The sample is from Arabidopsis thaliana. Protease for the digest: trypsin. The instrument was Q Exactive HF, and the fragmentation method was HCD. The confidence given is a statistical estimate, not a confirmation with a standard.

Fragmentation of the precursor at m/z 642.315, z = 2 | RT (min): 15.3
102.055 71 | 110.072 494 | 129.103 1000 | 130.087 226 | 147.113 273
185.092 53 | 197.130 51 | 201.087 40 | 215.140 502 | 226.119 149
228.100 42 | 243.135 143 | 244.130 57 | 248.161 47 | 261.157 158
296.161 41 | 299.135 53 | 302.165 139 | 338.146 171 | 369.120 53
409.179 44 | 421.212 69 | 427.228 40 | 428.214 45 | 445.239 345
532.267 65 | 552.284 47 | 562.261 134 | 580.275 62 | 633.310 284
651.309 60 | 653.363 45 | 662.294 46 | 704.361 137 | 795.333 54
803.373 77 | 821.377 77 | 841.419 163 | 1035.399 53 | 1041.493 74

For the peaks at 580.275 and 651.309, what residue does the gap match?
The gap comes to 71.034. The residue that fits is alanine (A), residue mass 71.037.

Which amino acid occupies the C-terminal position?
The residue is lysine (K).

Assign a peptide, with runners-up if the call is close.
{"ELAEHATSPSNK": "confident"}

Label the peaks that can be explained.
129.103 [y1-H2O] | 215.140 [a2] | 110.072 [imm(H)] | 445.239 [y4] | 633.310 [y6] | 147.113 [y1] | 130.087 [y1-NH3] | 338.146 [internal AEH] | 841.419 [y8] | 261.157 [y2] | 243.135 [b2] | 704.361 [y7] | 562.261 [b5-H2O] | 821.377 [b8-H2O] | 1041.493 [y10] | 102.055 [a1] | 421.212 [y8 2+] | 532.267 [y5] | 580.275 [b5] | 651.309 [b6] | 244.130 [y2-NH3] | 299.135 [internal PSN] | 185.092 [internal SP] | 428.214 [y4-NH3] | 296.161 [b3-H2O] | 427.228 [y4-H2O] | 201.087 [internal AE]